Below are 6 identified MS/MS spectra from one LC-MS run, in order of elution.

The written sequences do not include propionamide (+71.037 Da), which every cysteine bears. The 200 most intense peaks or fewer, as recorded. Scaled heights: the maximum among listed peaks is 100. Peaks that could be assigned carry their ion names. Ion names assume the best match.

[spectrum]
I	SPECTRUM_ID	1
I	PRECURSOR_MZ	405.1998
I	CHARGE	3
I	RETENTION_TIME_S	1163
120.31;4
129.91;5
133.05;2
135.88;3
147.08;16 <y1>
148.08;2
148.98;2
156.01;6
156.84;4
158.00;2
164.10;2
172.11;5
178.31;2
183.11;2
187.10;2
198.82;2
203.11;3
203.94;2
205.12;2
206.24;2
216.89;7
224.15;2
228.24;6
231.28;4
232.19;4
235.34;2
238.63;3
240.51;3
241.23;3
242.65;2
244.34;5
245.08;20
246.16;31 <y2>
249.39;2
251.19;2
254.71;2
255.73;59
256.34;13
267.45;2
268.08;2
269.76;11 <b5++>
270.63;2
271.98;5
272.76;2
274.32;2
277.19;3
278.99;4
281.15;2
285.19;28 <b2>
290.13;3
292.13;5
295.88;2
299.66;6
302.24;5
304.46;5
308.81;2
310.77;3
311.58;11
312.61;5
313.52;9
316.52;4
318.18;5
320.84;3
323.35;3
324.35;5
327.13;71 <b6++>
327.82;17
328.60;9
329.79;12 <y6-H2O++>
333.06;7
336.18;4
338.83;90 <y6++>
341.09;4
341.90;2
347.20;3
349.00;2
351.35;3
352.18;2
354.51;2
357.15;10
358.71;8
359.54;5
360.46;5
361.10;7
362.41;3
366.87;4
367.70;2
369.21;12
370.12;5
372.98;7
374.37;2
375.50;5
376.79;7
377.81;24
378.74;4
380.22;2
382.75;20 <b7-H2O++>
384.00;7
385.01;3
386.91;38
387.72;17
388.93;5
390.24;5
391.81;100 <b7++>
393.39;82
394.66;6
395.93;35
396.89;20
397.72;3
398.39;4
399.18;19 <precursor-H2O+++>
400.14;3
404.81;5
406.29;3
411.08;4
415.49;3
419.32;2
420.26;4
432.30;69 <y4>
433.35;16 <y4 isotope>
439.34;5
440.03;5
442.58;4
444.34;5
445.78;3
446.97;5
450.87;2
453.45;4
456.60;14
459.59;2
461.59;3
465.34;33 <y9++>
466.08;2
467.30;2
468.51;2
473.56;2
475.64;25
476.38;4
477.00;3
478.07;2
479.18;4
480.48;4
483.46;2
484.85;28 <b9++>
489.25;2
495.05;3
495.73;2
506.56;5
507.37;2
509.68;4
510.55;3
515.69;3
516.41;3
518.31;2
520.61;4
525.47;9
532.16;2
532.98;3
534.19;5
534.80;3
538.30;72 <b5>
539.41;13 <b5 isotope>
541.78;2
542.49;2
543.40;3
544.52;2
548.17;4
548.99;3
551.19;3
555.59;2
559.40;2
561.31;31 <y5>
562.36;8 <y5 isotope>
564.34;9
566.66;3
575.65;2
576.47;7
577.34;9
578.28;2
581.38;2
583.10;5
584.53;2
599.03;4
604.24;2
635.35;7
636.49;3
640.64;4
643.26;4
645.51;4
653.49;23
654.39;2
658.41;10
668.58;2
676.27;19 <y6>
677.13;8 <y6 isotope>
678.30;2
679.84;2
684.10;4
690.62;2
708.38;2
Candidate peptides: {"FHPGVDEGEVK": "99%"}
Intensity explained: 41%; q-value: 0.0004; Protein's organism: Eubacterium maltosivorans

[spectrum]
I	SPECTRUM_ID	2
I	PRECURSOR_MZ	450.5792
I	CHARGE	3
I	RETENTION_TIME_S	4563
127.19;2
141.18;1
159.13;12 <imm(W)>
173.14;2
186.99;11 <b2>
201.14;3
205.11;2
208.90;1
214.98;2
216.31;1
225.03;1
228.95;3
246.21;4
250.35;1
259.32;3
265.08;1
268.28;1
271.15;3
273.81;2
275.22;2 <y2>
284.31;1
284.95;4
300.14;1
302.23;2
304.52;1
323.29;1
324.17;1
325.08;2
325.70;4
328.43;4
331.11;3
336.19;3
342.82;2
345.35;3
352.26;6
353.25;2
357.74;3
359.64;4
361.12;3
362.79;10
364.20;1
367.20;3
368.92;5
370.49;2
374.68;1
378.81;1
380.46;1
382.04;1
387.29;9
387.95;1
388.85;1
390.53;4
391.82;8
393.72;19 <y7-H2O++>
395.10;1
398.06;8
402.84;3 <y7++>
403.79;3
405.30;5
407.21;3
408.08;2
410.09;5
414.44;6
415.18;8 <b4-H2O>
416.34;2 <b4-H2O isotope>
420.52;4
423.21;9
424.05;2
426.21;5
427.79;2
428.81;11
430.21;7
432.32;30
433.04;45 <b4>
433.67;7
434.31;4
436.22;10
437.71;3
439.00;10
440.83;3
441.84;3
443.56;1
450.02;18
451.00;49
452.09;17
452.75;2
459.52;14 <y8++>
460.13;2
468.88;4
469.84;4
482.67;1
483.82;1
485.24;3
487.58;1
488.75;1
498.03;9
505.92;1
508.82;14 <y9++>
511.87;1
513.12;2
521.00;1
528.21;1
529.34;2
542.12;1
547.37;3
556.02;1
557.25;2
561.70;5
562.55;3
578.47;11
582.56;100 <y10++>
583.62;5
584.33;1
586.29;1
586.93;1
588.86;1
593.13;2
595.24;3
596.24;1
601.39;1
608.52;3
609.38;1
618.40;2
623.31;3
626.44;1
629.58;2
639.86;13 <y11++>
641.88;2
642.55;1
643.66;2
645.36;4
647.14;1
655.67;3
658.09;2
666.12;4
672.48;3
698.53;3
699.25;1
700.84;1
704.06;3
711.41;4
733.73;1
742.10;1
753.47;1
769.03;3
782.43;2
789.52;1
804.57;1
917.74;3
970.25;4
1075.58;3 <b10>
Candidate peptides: {"ADFVLTGNWAKK": "99%"}
Intensity explained: 33%; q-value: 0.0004; Protein's organism: Eubacterium maltosivorans

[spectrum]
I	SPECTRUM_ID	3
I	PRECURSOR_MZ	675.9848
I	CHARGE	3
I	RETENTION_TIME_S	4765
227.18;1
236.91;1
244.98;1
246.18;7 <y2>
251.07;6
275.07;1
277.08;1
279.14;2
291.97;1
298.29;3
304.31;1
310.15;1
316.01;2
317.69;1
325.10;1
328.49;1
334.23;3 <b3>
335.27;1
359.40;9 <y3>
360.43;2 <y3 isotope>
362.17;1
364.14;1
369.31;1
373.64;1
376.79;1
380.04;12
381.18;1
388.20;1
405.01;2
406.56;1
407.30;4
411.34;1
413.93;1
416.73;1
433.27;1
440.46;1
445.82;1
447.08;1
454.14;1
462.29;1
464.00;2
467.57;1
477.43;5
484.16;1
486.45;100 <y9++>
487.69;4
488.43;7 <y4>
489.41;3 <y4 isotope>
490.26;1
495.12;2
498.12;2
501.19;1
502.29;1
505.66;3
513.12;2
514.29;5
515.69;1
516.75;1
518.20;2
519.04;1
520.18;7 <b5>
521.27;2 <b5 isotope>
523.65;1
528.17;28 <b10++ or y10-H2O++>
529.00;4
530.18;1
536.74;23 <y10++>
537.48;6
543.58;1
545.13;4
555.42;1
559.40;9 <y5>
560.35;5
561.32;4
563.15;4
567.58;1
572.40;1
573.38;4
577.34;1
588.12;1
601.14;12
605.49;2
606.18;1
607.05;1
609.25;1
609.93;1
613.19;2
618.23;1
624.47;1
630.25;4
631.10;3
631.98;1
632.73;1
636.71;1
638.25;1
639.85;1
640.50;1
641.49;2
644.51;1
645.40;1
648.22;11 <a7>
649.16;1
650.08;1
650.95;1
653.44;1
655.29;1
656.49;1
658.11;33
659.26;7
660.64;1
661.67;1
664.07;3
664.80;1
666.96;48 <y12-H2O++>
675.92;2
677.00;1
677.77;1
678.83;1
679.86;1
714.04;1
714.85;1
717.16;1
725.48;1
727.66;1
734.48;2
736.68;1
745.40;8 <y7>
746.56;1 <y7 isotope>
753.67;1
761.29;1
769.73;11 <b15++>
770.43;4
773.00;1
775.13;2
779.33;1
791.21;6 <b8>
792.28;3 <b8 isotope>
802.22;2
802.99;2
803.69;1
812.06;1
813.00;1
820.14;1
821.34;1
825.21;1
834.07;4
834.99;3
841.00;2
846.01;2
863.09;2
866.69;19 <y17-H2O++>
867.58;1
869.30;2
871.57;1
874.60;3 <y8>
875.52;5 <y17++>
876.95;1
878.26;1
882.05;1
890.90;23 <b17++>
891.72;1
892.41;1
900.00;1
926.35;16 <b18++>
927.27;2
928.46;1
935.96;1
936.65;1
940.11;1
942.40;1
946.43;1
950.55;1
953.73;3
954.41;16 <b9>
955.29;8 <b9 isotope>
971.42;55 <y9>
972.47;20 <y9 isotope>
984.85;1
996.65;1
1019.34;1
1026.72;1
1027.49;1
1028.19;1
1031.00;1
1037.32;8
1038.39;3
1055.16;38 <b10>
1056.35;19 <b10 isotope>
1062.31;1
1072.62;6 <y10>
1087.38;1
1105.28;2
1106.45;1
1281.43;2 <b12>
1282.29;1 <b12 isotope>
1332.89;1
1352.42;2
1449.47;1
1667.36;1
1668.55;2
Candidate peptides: {"IYGADGVDYTPEADAEIAR": "99%"}
Intensity explained: 63%; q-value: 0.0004; Protein's organism: Eubacterium maltosivorans

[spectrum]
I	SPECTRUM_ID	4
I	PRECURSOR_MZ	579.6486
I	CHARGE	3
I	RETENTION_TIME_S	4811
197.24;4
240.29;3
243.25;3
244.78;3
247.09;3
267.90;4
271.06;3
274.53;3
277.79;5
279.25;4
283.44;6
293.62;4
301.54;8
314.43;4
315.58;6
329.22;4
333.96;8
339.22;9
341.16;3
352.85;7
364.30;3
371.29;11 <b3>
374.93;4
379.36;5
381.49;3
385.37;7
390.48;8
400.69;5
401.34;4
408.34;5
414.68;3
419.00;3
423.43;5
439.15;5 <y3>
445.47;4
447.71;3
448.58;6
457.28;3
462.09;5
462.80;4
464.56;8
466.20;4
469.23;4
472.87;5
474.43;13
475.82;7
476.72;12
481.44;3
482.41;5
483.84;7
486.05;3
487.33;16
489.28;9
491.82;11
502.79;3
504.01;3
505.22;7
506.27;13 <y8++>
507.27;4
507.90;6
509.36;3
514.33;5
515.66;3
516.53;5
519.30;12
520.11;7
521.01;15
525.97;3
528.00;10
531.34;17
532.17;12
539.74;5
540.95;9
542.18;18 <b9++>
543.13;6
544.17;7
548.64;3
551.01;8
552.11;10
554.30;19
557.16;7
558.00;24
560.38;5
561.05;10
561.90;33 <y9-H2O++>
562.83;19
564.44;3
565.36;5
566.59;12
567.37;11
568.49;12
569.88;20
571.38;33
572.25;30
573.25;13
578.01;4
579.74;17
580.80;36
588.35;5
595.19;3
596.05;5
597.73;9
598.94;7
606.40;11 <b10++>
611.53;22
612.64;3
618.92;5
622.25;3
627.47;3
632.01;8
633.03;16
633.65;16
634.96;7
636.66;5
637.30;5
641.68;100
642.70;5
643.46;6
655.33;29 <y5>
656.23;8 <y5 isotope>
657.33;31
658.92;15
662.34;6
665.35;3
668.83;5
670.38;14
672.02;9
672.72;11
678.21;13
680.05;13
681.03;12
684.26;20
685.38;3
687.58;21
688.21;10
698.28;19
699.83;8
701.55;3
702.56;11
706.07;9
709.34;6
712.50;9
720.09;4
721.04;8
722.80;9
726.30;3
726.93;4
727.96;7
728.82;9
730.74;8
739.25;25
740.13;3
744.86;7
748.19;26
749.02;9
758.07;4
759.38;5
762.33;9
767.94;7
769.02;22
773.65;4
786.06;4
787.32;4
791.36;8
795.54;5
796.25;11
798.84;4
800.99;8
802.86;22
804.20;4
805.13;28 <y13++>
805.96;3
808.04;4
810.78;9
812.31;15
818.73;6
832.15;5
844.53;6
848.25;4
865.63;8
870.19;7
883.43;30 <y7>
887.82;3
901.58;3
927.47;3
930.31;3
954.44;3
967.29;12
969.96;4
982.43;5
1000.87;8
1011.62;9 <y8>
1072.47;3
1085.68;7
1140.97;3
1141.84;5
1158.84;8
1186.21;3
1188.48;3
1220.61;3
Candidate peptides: {"KIELLEKDIESYEK": "99%"}
Intensity explained: 11%; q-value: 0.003; Protein's organism: Eubacterium maltosivorans

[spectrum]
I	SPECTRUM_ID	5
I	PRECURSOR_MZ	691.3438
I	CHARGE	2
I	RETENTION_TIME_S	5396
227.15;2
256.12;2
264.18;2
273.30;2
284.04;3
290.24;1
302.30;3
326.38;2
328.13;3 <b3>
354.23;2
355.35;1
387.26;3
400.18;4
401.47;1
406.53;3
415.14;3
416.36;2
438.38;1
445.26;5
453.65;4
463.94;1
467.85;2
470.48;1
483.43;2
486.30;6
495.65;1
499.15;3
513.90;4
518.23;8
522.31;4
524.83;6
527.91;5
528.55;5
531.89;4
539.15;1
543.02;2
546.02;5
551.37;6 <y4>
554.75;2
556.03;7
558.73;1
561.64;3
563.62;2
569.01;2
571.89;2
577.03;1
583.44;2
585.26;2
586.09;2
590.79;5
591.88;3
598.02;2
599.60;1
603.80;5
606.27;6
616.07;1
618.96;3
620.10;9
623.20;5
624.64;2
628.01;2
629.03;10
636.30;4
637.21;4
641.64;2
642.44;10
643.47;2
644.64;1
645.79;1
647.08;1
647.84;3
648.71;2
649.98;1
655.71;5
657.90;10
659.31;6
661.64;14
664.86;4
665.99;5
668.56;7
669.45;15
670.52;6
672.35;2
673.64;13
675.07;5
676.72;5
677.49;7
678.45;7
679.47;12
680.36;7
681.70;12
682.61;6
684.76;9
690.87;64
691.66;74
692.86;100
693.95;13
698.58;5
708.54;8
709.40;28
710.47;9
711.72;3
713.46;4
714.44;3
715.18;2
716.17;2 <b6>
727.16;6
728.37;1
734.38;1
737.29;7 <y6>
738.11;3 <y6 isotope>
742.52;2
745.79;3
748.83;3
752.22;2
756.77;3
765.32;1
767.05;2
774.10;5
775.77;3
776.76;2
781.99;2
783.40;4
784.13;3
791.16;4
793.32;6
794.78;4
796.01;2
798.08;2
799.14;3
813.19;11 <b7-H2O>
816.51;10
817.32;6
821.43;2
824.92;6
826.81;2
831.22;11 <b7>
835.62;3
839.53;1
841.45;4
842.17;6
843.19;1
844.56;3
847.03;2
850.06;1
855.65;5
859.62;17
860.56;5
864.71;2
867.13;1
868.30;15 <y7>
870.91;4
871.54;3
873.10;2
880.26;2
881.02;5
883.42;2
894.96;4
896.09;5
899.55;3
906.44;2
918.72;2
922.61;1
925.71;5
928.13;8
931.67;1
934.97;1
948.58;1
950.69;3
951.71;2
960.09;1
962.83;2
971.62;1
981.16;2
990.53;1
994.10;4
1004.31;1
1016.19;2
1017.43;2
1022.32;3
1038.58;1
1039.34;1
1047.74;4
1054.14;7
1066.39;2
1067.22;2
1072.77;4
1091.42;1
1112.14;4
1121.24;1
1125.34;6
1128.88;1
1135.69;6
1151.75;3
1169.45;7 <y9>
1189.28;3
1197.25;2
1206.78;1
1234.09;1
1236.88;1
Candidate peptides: {"VIDWMADEFKK": "90%"}
Intensity explained: 6%; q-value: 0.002; Protein's organism: Eubacterium maltosivorans

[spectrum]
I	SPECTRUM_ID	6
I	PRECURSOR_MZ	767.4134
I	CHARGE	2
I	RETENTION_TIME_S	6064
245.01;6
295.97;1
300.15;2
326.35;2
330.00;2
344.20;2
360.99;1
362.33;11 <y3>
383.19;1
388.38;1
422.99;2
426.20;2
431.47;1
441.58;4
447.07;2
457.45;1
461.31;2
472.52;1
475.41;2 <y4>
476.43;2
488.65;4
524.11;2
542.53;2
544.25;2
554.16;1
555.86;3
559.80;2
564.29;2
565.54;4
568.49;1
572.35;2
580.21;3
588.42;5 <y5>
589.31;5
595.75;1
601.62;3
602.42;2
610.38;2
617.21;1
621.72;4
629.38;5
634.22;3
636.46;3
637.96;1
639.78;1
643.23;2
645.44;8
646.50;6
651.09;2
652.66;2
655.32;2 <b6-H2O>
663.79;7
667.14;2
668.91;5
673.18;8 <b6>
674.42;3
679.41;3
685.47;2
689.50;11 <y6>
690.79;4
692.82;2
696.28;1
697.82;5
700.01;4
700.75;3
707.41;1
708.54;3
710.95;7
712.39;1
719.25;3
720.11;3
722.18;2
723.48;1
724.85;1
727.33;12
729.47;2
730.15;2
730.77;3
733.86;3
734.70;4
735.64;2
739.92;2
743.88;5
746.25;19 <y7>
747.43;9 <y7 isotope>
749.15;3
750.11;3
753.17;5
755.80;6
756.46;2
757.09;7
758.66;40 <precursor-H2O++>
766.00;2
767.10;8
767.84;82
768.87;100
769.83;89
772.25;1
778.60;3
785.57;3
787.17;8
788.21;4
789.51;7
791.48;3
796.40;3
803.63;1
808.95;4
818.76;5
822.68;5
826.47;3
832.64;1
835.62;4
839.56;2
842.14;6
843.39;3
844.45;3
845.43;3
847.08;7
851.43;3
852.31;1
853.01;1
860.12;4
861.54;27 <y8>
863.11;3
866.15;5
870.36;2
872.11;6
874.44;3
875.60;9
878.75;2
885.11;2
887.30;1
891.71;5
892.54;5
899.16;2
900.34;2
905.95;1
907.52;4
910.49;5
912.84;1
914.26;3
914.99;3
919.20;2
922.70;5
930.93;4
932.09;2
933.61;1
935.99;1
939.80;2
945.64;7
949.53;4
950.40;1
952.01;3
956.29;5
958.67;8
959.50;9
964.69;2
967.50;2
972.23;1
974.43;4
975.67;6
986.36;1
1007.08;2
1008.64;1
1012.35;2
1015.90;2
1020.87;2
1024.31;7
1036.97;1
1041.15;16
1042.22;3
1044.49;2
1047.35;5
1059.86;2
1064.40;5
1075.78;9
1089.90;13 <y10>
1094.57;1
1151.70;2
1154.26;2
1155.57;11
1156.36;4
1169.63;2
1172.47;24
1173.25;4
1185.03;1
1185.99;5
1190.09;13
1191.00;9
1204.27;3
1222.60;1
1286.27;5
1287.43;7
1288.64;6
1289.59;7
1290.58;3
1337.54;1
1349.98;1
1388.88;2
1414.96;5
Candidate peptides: {"MIVTDLDGTLLNTK": "99%"}
Intensity explained: 14%; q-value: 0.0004; Protein's organism: Eubacterium maltosivorans

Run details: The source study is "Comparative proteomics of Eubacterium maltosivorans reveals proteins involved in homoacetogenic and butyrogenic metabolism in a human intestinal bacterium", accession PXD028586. Derived from Eubacterium maltosivorans. Conditions of this sample: material: cells; time: late exponential phase. Protease used: trypsin. These are CID spectra acquired on LTQ Orbitrap. Low-resolution MS/MS; allow 0.5 m/z on fragment masses.